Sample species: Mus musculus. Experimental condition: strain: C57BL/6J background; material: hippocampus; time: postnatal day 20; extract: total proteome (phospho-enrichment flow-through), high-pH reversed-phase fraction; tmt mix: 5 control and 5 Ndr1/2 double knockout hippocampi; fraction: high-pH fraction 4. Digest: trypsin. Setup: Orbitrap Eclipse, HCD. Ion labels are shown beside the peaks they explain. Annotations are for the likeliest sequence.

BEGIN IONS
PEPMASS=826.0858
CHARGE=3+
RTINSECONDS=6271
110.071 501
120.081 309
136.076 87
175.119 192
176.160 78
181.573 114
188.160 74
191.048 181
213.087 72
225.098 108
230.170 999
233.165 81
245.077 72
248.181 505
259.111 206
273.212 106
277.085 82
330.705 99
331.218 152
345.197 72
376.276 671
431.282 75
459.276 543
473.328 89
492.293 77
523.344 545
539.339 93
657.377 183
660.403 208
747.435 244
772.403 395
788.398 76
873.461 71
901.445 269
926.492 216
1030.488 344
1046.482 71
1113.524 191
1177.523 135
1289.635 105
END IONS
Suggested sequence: no confident match